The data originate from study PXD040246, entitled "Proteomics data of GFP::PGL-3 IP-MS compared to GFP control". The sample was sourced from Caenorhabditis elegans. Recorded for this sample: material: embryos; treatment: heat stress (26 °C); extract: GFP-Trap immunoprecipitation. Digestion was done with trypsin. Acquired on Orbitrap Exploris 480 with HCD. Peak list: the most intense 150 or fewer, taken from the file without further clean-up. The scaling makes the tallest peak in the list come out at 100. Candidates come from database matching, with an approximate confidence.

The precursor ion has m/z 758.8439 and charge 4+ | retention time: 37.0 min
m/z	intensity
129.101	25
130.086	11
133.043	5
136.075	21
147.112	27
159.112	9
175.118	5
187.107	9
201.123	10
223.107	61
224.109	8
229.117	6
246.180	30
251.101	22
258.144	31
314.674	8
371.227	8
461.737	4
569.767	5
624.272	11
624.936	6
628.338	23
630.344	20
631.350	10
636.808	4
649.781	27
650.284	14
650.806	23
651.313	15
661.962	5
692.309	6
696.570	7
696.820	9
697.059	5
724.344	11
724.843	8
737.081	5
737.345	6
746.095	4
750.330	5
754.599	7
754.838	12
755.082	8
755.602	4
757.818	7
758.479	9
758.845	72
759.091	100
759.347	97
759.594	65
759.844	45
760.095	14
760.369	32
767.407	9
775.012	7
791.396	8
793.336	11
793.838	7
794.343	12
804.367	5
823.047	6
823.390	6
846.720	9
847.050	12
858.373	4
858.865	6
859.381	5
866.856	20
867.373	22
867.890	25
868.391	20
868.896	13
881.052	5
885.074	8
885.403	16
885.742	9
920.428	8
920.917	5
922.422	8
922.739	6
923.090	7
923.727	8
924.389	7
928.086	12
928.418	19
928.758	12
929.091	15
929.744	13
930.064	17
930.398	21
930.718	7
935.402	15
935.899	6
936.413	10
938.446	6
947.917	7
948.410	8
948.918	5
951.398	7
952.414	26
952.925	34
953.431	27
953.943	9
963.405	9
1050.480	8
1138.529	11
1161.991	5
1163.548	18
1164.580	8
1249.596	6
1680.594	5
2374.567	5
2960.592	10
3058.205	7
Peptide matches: {"SYEDAKQEVLHFATDC[Carbamidomethyl]PNC[Carbamidomethyl]HGPTEVK": 0.99}
Formula: C129H194N36O45S2
Theoretical neutral mass: 3031.3440 Da
Protein's organism: Caenorhabditis elegans
Residues whose order the peaks leave open: K6-E8, A13-D15, P17-C19, G21-E24
Peak assignments: 759.091 -> prec⁴⁺ M+1, 759.347 -> prec⁴⁺ M+2, 758.845 -> prec⁴⁺, 759.594 -> prec⁴⁺ M+3, 223.107 -> a2, 246.180 -> y2, 147.112 -> y1, 649.781 -> y11²⁺, 867.890 -> b15²⁺, 129.101 -> y1-H2O, 650.806 -> b11²⁺, 251.101 -> b2, 136.075 -> imm. Y, 866.856 -> y15²⁺, 868.391 -> b15²⁺ M+1, 630.344 -> y6, 928.418 -> y24³⁺ M+1, 1163.548 -> b10, 885.403 -> y23³⁺ M+1, 929.091 -> y24³⁺ M+3, 935.402 -> y16²⁺, 651.313 -> b11²⁺ M+1, 650.284 -> y11²⁺ M+1, 868.896 -> b15²⁺ M+2, 847.050 -> y22³⁺ M+1, 794.343 -> y14²⁺ M+2, 928.086 -> y24³⁺, 928.758 -> y24³⁺ M+2, 724.344 -> b12²⁺, 130.086 -> y1-NH3, 1138.529 -> y10, 793.336 -> y14²⁺, 201.123 -> internal-EV-CO, 631.350 -> y6 M+1, 846.720 -> y22³⁺, 767.407 -> y7, 885.742 -> y23³⁺ M+2, 1050.480 -> b9, 224.109 -> a2 M+1, 885.074 -> y23³⁺, 724.843 -> b12²⁺ M+1, 793.838 -> y14²⁺ M+1, 947.917 -> b16²⁺, 951.398 -> b8, 935.899 -> y16²⁺ M+1, 823.047 -> y21³⁺, 229.117 -> internal-EV, 859.381 -> b15-NH3²⁺, 737.081 -> y25⁴⁺, 133.043 -> imm. C(cam), 569.767 -> y10²⁺